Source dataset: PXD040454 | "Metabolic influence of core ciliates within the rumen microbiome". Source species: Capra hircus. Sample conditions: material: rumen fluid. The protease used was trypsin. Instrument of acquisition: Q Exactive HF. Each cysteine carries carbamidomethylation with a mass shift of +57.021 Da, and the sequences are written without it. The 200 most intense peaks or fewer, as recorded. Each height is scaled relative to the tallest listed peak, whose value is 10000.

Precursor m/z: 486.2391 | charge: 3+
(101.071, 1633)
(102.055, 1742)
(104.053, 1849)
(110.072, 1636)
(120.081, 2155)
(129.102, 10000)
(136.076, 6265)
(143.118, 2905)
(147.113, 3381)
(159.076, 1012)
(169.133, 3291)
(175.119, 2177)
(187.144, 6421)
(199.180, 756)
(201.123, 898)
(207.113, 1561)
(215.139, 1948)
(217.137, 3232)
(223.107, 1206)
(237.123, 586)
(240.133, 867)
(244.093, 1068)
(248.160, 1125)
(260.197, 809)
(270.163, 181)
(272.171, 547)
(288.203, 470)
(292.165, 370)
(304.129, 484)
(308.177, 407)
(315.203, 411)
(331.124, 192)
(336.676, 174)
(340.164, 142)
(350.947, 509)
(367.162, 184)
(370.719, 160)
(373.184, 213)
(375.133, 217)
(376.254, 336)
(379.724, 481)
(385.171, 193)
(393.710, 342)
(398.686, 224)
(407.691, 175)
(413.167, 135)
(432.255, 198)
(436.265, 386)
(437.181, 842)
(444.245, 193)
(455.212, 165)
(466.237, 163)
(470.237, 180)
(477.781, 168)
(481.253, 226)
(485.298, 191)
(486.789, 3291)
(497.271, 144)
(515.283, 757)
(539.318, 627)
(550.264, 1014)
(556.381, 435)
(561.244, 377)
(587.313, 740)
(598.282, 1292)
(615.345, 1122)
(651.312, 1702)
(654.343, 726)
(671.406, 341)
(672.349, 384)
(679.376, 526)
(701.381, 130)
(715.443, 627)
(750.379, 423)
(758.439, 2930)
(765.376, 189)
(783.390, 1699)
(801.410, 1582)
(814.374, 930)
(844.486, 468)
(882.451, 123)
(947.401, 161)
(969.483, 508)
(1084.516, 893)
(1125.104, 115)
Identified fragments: 101.071: Imm-Q | 102.055: Imm-E | 104.053: Imm-M | 129.102: y1-H2O | 136.076: Imm-Y | 147.113: y1 | 217.137: a2 | 248.160: y2 | 270.163: y4++ | 331.124: int QDS | 373.184: b3 | 375.133: int MQD | 376.254: y3 | 539.318: y4 | 598.282: y10-NH3++ | 654.343: y5 | 765.376: y6-H2O | 783.390: y6 | 882.451: y7 | 969.483: y8 | 1084.516: y9
Shortlist:
* IMQDSVEDYKTK - 99%
PTMs: none; Error: +2.7 ppm; Explained intensity: 40%; Cleavages seen: 9 of 11; Taxon: Capra hircus; Precursor neutral mass: 1455.695 Da; Order taken from the database: I1-Q3